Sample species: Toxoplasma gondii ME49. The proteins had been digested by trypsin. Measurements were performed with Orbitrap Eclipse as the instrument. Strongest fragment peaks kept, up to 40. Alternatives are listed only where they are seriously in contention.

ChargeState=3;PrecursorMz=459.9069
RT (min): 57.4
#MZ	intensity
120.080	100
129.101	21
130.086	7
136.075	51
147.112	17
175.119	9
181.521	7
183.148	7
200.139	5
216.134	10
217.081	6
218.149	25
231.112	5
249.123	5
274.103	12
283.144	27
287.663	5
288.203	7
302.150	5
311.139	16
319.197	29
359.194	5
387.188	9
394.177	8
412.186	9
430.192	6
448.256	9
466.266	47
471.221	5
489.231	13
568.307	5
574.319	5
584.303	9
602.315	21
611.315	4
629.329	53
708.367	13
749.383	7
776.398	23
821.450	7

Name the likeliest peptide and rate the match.
#1 SKSEGLFYFTAK [99%]

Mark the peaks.
147.11 y1+, 218.15 y2+, 319.20 y3+, 466.27 y4+, 629.33 y5+, 776.40 y6+, 216.13 b2+, 489.23 b5+, 602.32 b6+, 749.38 b7+, 129.10 y1-H2O+, 130.09 y1-NH3+, 200.14 y2-H2O+, 448.26 y4-H2O+, 611.32 y5-H2O+, 471.22 b5-H2O+, 584.30 b6-H2O+, 574.32 a6+, 217.08 internal SE, 231.11 internal FT-H2O, 249.12 internal FT, 274.10 internal SEG, 283.14 internal FY-CO, 311.14 internal FY, 387.19 internal SEGL, 394.18 internal YFT-H2O, 412.19 internal YFT, 120.08 F immonium, 136.08 Y immonium

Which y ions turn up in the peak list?
y1, y2, y3, y4, y5 and y6.